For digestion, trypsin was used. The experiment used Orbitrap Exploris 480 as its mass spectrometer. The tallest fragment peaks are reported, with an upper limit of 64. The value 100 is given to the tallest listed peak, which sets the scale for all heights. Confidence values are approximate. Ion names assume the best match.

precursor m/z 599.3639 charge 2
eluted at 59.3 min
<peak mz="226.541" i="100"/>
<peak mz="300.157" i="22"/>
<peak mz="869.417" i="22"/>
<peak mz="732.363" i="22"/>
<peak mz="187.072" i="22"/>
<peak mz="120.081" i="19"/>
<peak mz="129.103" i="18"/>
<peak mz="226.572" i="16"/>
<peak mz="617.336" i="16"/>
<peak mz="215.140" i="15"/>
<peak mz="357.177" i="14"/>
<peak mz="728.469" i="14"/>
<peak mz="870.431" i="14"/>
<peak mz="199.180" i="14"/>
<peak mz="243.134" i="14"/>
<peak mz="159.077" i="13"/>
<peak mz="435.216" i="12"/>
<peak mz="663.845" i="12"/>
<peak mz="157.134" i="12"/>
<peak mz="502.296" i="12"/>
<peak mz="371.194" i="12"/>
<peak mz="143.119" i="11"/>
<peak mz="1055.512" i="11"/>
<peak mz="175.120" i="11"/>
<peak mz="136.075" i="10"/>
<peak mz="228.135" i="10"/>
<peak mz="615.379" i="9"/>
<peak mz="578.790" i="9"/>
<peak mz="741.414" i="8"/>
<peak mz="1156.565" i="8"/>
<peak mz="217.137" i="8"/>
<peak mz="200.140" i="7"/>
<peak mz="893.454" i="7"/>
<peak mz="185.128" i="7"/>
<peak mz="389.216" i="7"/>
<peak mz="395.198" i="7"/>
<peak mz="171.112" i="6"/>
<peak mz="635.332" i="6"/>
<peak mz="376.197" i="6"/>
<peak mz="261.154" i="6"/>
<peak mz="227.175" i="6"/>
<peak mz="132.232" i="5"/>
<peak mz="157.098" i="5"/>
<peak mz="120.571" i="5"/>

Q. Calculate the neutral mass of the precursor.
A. 1196.713 Da [(m/z − 1.00728) × 2].

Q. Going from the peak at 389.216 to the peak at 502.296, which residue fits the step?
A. The gap comes to 113.080. The residue that fits is leucine or isoleucine (L/I), residue mass 113.084.

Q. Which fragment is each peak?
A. y2 +NK (261.154), y3 +Q (389.216), y4 +L (502.296), y5 +I (615.379), y6 +I (728.469), b2 +LE (243.134), b3 +N (357.177), y1-H2O (129.103), a2 (215.140)

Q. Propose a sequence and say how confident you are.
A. LENIIILQNK
Estimated probability: 99%
Other contenders: none found

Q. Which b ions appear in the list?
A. b2 and b3.

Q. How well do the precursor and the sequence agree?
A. Theory gives m/z 599.3637; the error is then +0.3 ppm.

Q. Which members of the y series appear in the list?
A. y2, y3, y4, y5 and y6.